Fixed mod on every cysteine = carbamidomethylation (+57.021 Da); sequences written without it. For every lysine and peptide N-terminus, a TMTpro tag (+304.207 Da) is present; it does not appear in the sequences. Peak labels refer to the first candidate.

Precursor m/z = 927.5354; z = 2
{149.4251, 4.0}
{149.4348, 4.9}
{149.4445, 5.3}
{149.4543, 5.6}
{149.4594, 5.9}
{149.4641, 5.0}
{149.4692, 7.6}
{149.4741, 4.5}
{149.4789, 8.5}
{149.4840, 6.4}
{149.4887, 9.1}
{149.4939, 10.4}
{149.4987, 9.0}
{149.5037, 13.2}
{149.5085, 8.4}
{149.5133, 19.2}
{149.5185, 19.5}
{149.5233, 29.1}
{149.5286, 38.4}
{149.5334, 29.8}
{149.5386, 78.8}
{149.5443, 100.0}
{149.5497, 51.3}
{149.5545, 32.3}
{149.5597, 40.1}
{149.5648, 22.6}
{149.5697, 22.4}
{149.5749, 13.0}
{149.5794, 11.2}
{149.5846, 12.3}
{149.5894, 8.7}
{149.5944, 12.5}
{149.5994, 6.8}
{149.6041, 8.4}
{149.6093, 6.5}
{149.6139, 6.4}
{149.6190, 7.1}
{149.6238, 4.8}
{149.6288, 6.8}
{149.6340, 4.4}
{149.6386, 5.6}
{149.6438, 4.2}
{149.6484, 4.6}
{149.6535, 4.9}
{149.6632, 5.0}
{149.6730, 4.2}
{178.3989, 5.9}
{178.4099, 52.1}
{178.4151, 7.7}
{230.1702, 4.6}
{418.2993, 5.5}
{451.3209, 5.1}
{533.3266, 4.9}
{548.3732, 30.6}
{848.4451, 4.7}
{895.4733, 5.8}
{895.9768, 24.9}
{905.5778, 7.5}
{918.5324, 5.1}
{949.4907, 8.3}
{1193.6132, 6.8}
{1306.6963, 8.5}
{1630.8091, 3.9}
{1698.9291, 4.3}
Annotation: y(1)+ +K at 451.3209 | y(2)+ +P at 548.3732 | y(5)+ +PFL at 905.5778 | b(1)+ +I at 418.2993 | b(2)+ +D at 533.3266 | b(5)+ +NSN at 848.4451 | b(6)+ +T at 949.4907 | b(8)+ +PF at 1193.6132 | b(9)+ +L at 1306.6963 | parent-H2O++ at 918.5324
Putative peptide: IDNSNTPFLPK - 90%
Mods: only the fixed ones | Elemental formula: C72[13C]14H138N16[15N]4O24 | Calculated mass: 1853.0544 Da | Share of listed intensity explained: 9% | Bond coverage: 7 of 10 | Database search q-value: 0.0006 | Source protein: Exosome complex component 10 (EXOSC10, Q01780) | Position in protein: 191-201 | Order taken from the database: N3-N5, P7-F8

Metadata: Sample origin: Homo sapiens. Sample conditions: strain: HCT116; material: cell lysate; extract: soluble fraction after 48-58 °C heat gradient; multiplexed treatments: water control, O-acetyl-ADP-ribose, ADP-ribose, nicotinamide, NAD, AMP (1 mM each). The peptides result from digestion with trypsin. MS instrument: Orbitrap Fusion Lumos | fragmentation: HCD.